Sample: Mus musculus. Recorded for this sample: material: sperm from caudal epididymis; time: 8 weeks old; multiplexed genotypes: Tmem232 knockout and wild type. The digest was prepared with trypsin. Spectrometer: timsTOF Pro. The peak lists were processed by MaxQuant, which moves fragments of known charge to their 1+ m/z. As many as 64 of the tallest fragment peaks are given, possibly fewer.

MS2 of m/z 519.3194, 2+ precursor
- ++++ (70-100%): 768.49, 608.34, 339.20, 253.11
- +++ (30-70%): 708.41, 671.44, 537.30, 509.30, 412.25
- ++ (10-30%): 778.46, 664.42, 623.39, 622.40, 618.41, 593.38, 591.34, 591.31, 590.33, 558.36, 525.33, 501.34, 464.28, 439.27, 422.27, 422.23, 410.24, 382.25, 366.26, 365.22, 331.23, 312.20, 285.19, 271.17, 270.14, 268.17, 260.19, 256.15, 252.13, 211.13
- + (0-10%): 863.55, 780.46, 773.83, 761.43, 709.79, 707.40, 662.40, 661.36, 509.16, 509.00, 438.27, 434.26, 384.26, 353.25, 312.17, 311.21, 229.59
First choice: (+26.02)-DKPLGAVALK
Match confidence: strong
Modified residues: an acetaldehyde adduct on the N-terminus; Monoisotopic mass: 1036.6281 Da; Mass error: -3.7 ppm; Bond coverage: 7 of 9; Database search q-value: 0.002; Protein match: Maltose/maltodextrin-binding periplasmic protein (malE, P0AEX9); Residues: 322-331; Residues whose order the peaks leave open: D1-K2, L9-K10
Peak identities: b2-H2O (252.13) | b2-NH3 (253.11) | y2 (260.19) | PLG internal (268.17) | b2 (270.14) | y6-NH3++ (271.17) | y3 (331.23) | a3 (339.20) | y5 (501.34) | b5 (537.30) | y6 (558.36) | b6-H2O (590.33) | b6-NH3 (591.31) | b6 (608.34) | y7 (671.44) | b7 (707.40) | b8-NH3 (761.43) | y8 (768.49) | b8 (778.46)